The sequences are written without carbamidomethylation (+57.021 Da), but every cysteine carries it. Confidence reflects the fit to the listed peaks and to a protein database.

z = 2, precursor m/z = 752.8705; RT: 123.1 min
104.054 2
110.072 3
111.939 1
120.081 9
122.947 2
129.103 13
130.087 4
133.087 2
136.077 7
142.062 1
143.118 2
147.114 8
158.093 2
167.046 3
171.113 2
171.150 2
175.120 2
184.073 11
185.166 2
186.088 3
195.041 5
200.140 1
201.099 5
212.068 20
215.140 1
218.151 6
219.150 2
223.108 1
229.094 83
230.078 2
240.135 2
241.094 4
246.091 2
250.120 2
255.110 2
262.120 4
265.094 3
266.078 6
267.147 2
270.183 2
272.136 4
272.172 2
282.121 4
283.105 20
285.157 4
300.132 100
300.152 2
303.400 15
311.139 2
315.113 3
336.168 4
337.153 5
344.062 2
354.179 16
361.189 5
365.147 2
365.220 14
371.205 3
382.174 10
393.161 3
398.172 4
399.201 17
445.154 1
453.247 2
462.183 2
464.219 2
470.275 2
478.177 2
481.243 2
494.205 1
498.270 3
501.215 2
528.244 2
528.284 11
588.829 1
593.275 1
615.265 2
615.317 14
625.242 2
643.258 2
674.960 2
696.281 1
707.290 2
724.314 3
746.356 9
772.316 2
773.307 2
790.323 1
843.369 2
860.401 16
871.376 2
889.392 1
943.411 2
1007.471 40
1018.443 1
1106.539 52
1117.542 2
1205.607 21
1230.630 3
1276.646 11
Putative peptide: NNAVVFNMSYFAK
Estimated probability: 99%
Modifications: none
Chemical formula: C69H101N17O19S
Calculated mass: 1503.7180 Da
Precursor error: +5.6 ppm
Intensity explained: 78%
Order not fixed by the main ion series: none
Identified fragments:
imm M: 104.054
imm F: 120.081
y1-H2O: 129.103
y1-NH3: 130.087
imm Y: 136.077
AV-CO internal: 143.118
y1: 147.114
NA-CO internal: 158.093
AV internal: 171.113
NA internal: 186.088
y2-H2O: 200.140
a2: 201.099
b2-NH3: 212.068
y2: 218.151
b2: 229.094
NM internal: 246.091
FN internal: 262.120
AVV internal: 270.183
a3: 272.136
b3-H2O: 282.121
b3-NH3: 283.105
NAV internal: 285.157
b3: 300.132
YF internal: 311.139
VFN internal: 361.189
y3: 365.220
a4: 371.205
b4-NH3: 382.174
FNM internal: 393.161
SYF internal: 398.172
b4: 399.201
a5: 470.275
b5-NH3: 481.243
b5: 498.270
y4: 528.284
y5: 615.317
y6: 746.356
y7-NH3: 843.369
y7: 860.401
y8: 1007.471
y9: 1106.539
y10: 1205.607
y11: 1276.646

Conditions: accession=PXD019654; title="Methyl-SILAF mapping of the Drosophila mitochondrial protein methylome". The sample originates from Drosophila melanogaster. The proteins had been digested by trypsin. MS2 fragmentation method: HCD.